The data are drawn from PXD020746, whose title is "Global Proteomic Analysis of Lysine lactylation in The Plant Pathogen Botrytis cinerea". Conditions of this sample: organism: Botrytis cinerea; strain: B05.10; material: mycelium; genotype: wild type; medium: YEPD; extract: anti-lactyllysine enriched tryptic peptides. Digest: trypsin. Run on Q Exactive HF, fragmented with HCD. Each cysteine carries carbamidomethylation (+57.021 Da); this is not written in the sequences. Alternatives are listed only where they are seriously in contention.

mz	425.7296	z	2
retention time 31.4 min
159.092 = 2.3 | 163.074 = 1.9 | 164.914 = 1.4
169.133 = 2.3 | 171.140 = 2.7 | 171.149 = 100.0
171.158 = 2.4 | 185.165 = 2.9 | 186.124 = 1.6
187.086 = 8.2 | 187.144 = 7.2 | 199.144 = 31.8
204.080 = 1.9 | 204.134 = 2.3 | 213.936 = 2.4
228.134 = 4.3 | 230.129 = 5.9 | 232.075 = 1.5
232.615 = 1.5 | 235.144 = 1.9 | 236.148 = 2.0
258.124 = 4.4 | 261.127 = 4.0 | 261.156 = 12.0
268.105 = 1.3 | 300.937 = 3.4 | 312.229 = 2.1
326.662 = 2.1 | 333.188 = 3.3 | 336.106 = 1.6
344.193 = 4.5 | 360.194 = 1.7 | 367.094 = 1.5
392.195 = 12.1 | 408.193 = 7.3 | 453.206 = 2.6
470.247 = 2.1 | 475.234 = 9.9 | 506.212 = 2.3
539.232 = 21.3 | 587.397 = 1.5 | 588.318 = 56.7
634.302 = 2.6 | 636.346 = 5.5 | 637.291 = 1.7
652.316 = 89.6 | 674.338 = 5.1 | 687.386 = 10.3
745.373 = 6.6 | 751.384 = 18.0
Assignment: VVLM[Oxidation]MGGK
Assignment confidence: likely, 75%
Alternative assignments: VVLMM[Oxidation]GGK [unlikely, 25%]
Measured neutral mass: 849.445 Da
Ion assignments (best match):
204.134: y2
261.156: y3
392.195: y4
539.232: y5
652.316: y6
326.662: y6++
751.384: y7
199.144: b2
312.229: b3
186.124: y2-H2O
475.234: y5-CH4SO
588.318: y6-CH4SO
687.386: y7-CH4SO
171.149: a2
261.127: LM[Oxidation] internal
336.106: M[Oxidation]MG internal
360.194: VLM[Oxidation] internal